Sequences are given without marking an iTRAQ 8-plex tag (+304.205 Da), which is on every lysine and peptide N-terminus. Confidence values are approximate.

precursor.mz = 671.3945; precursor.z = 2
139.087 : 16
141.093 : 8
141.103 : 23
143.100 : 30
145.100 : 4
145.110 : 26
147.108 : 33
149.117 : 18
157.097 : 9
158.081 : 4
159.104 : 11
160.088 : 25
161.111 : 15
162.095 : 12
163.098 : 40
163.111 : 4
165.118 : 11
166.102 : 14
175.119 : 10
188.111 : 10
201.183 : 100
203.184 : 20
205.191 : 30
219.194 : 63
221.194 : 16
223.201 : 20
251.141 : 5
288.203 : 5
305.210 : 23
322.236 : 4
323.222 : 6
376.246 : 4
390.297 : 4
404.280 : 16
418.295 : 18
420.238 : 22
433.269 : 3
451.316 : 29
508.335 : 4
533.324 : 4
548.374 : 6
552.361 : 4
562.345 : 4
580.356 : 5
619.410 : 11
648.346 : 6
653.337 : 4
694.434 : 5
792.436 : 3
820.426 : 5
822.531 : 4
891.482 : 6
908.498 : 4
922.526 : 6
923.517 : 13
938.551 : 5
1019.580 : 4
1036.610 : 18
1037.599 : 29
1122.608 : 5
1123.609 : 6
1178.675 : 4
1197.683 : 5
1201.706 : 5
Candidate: DIDTAAK - good
Mods: only the fixed ones
Theoretical neutral mass: 1340.7761 Da
Precursor mass error: -1.2 ppm
Share of listed intensity explained: 12%
Bonds covered: 5 of 6
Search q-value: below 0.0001
Precursor neutral mass: 1340.774 Da
Peak identities:
139.087 : 16 = unknown
141.093 : 8 = unknown
141.103 : 23 = unknown
143.100 : 30 = unknown
145.100 : 4 = unknown
145.110 : 26 = unknown
147.108 : 33 = unknown
149.117 : 18 = unknown
157.097 : 9 = unknown
158.081 : 4 = unknown
159.104 : 11 = unknown
160.088 : 25 = unknown
161.111 : 15 = unknown
162.095 : 12 = unknown
163.098 : 40 = unknown
163.111 : 4 = unknown
165.118 : 11 = unknown
166.102 : 14 = unknown
175.119 : 10 = unknown
188.111 : 10 = unknown
201.183 : 100 = unknown
203.184 : 20 = unknown
205.191 : 30 = unknown
219.194 : 63 = unknown
221.194 : 16 = unknown
223.201 : 20 = unknown
251.141 : 5 = unknown
288.203 : 5 = unknown
305.210 : 23 = tag ion
322.236 : 4 = unknown
323.222 : 6 = unknown
376.246 : 4 = unknown
390.297 : 4 = unknown
404.280 : 16 = unknown
418.295 : 18 = unknown
420.238 : 22 = b1
433.269 : 3 = unknown
451.316 : 29 = y1
508.335 : 4 = unknown
533.324 : 4 = b2
548.374 : 6 = unknown
552.361 : 4 = unknown
562.345 : 4 = unknown
580.356 : 5 = unknown
619.410 : 11 = unknown
648.346 : 6 = b3
653.337 : 4 = unknown
694.434 : 5 = y4
792.436 : 3 = y5-17
820.426 : 5 = b5
822.531 : 4 = unknown
891.482 : 6 = b6
908.498 : 4 = unknown
922.526 : 6 = unknown
923.517 : 13 = unknown
938.551 : 5 = unknown
1019.580 : 4 = unknown
1036.610 : 18 = unknown
1037.599 : 29 = unknown
1122.608 : 5 = unknown
1123.609 : 6 = unknown
1178.675 : 4 = unknown
1197.683 : 5 = unknown
1201.706 : 5 = unknown

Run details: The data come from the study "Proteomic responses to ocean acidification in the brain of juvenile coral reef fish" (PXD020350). The sample was taken from Acanthochromis polyacanthus. The study examines how elevated CO2 (short-term, long-term developmental and inter-generational exposure) affects the brain proteome of 5-week-old juvenile spiny damselfish whose parents were either behaviourally sensitive or tolerant to elevated CO2. Pools of three brains per treatment and parental phenotype were labelled with iTRAQ 8-plex, giving two experiments (two family lines) each mixing four CO2 treatments for two parental phenotypes. Sample details: material: whole brain; time: juvenile, 5 weeks old; extract: protein, tryptic peptides, SCX fractionated; mixed channels: control and elevated CO2 (short-term, long-term, inter-generational) for sensitive and tolerant parental phenotypes. For digestion, trypsin was used. Data were collected on Q Exactive HF.